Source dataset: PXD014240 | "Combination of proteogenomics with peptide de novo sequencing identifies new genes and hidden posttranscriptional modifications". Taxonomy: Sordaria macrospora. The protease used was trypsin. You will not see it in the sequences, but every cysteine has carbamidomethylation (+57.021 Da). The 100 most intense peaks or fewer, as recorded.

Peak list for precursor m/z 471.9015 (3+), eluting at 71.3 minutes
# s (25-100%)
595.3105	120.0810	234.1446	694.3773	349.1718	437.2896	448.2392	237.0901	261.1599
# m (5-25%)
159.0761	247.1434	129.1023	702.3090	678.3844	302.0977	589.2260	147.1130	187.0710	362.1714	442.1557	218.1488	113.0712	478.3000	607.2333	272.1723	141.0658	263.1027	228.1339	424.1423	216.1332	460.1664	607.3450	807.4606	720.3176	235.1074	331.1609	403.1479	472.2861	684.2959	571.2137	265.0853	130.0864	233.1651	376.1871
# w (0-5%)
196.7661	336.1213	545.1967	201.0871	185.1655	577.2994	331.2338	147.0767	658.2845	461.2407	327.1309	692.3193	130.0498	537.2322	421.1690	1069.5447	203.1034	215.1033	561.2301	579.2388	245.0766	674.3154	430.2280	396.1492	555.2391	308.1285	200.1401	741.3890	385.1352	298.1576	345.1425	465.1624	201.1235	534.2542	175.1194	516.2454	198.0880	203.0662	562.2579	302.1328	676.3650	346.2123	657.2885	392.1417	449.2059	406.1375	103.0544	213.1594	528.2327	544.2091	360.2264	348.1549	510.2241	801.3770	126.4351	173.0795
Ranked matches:
  GTGEDFLVFVDSK (0.99)
PTMs: none; Monoisotopic mass: 1412.6824 Da; Precursor error: +0.2 ppm; Backbone bonds with an ion: 10 of 12
Explained peaks:
ion	m/z
y5	595.3105
F immonium	120.0810
y2	234.1446
y6	694.3773
y3	349.1718
y4	448.2392
internal-FL	261.1599
b2	159.0761
internal-VF	247.1434
y1-H2O	129.1023
b7-H2O	702.3090
internal-GED	302.0977
b6-H2O	589.2260
y1	147.1130
internal-GE	187.0710
internal-FVD	362.1714
b5-H2O	442.1557
b6	607.2333
b2-H2O	141.0658
internal-DF	263.1027
y2-H2O	216.1332
b5	460.1664
y7	807.4606
b7	720.3176
internal-DF-CO	235.1074
y3-H2O	331.1609
internal-TGED	403.1479
y1-NH3	130.0864
internal-FL-CO	233.1651
internal-DFL	376.1871
internal-LV-CO	185.1655
y5-H2O	577.2994
internal-VFVD	461.2407
b4-H2O	327.1309
a7	692.3193
internal-VD	215.1033
a6	579.2388
internal-ED	245.0766
y4-H2O	430.2280
y5^2+	298.1576
b4	345.1425
b3-H2O	198.0880
internal-DS	203.0662
internal-VDS	302.1328
y6-H2O	676.3650
internal-VFV	346.2123
internal-EDF	392.1417
internal-FVDS	449.2059
internal-LV	213.1594
internal-FLV	360.2264
b8-H2O	801.3770